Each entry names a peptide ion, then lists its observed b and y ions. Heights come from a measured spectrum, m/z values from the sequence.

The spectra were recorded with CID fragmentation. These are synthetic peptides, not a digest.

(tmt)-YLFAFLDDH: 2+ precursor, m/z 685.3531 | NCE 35
271.104 / 180 = y2
386.131 / 130 = y3
393.234 / 60 = b1
499.215 / 130 = y4
506.318 / 130 = b2
646.283 / 140 = y5
653.386 / 290 = b3
717.320 / 70 = y6
724.423 / 370 = b4
864.389 / 60 = y7
871.492 / 450 = b5
977.473 / 50 = y8
984.576 / 290 = b6
1099.603 / 669 = b7
1214.630 / 999 = b8

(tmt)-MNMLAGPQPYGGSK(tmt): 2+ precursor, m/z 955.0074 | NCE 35
361.211 / 120 = b1
376.276 / 190 = y1
463.308 / 60 = y2
475.254 / 250 = b2
520.329 / 90 = y3
531.793 / 10 = y8^2+
577.351 / 290 = y4
595.822 / 10 = y10^2+
606.294 / 470 = b3
652.364 / 20 = y11^2+
717.884 / 50 = y12^2+
719.378 / 799 = b4
740.414 / 70 = y5
774.906 / 60 = y13^2+
790.415 / 919 = b5
837.467 / 999 = y6
847.437 / 470 = b6
944.490 / 30 = b7
965.525 / 10 = y7
1062.578 / 400 = y8
1072.548 / 470 = b8
1119.600 / 999 = y9
1169.601 / 20 = b9
1190.637 / 599 = y10
1303.721 / 130 = y11
1332.664 / 100 = b10
1389.686 / 60 = b11
1434.761 / 60 = y12
1446.707 / 30 = b12
1533.739 / 80 = b13
1548.804 / 80 = y13

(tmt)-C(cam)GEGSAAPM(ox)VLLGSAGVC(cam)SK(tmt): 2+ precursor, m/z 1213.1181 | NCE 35
376.276 / 140 = y1
463.308 / 64 = y2
576.265 / 43 = b3
623.338 / 258 = y3
660.381 / 32 = y11^2+
720.318 / 11 = b5
722.407 / 75 = y4
733.899 / 107 = y12^2+
779.428 / 183 = y5
782.425 / 43 = y13^2+
791.356 / 301 = b6
817.944 / 21 = y14^2+
850.465 / 183 = y6
853.463 / 32 = y15^2+
862.393 / 763 = b7
896.979 / 11 = y16^2+
925.489 / 54 = y17^2+
937.497 / 183 = y7
959.445 / 86 = b8
990.011 / 107 = y18^2+
994.519 / 999 = y8
1018.521 / 64 = y19^2+
1106.481 / 419 = b9
1107.603 / 473 = y9
1220.687 / 226 = y10
1318.633 / 290 = b11
1319.755 / 193 = y11
1431.717 / 354 = b12
1466.791 / 43 = y12
1488.739 / 75 = b13
1563.844 / 569 = y13
1575.771 / 97 = b14
1634.881 / 183 = y14
1646.808 / 107 = b15
1703.829 / 54 = b16
1705.918 / 21 = y15
1802.898 / 54 = b17
1849.971 / 21 = y17
1962.928 / 43 = b18

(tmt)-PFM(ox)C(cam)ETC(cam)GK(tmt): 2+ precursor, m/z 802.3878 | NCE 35
376.276 / 346 = y1
433.297 / 461 = y2
474.291 / 487 = b2
492.228 / 90 = y6^2+
593.328 / 487 = y3
621.327 / 474 = b3
639.280 / 26 = y8^2+
694.376 / 999 = y4
781.357 / 359 = b4
823.418 / 333 = y5
910.400 / 384 = b5
983.449 / 666 = y6
1011.448 / 77 = b6
1130.484 / 218 = y7
1171.478 / 154 = b7
1228.500 / 192 = b8
1277.553 / 51 = y8

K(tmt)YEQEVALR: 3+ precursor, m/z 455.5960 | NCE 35
175.119 / 191 = y1
229.658 / 42 = y4^2+
261.168 / 106 = b2^2+
288.203 / 213 = y2
294.179 / 85 = y5^2+
325.689 / 595 = b3^2+
359.240 / 744 = y3
389.718 / 617 = b4^2+
422.730 / 425 = y7^2+
503.774 / 999 = b6^2+
521.328 / 786 = b2
539.293 / 255 = b7^2+
587.351 / 680 = y5
595.835 / 255 = b8^2+
650.371 / 425 = b3
715.410 / 276 = y6
778.430 / 42 = b4
844.452 / 21 = y7

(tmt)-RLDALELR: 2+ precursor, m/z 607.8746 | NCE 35
175.119 / 50 = y1
288.203 / 839 = y2
301.187 / 20 = y5^2+
343.213 / 50 = b4^2+
386.271 / 110 = b1
399.755 / 20 = b5^2+
415.243 / 20 = y7^2+
464.277 / 80 = b6^2+
499.355 / 50 = b2
520.819 / 110 = b7^2+
530.330 / 160 = y4
601.367 / 569 = y5
614.382 / 420 = b3
685.419 / 20 = b4
716.394 / 40 = y6
798.503 / 60 = b5
829.478 / 110 = y7
927.546 / 999 = b6
1040.630 / 160 = b7

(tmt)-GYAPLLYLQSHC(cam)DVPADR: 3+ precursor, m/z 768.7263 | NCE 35
361.183 / 20 = y3
450.255 / 40 = b2
458.236 / 420 = y4
485.214 / 120 = y8^2+
521.292 / 130 = b3
528.730 / 80 = y9^2+
557.304 / 490 = y5
592.759 / 30 = y10^2+
618.345 / 20 = b4
649.301 / 100 = y11^2+
672.331 / 120 = y6
730.833 / 90 = y12^2+
731.429 / 320 = b5
736.909 / 400 = b11^2+
787.375 / 20 = y13^2+
816.924 / 110 = b12^2+
832.362 / 310 = y7
843.917 / 20 = y14^2+
844.513 / 519 = b6
874.437 / 999 = b13^2+
892.443 / 30 = y15^2+
923.972 / 739 = b14^2+
969.421 / 220 = y8
972.498 / 30 = b15^2+
1007.576 / 270 = b7
1009.494 / 30 = y17^2+
1056.453 / 300 = y9
1065.530 / 360 = b17^2+
1120.660 / 140 = b8
1184.511 / 100 = y10
1248.719 / 100 = b9
1297.595 / 50 = y11
1335.751 / 70 = b10
1460.659 / 20 = y12

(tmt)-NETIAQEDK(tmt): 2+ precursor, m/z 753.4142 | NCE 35
344.213 / 140 = b1
376.276 / 919 = y1
466.766 / 30 = y6^2+
473.256 / 410 = b2
491.303 / 260 = y2
574.303 / 240 = b3
620.345 / 160 = y3
687.387 / 400 = b4
748.404 / 20 = y4
758.425 / 100 = b5
819.441 / 589 = y5
886.483 / 150 = b6
932.525 / 170 = y6
1015.526 / 270 = b7
1033.573 / 430 = y7
1130.553 / 999 = b8
1162.615 / 80 = y8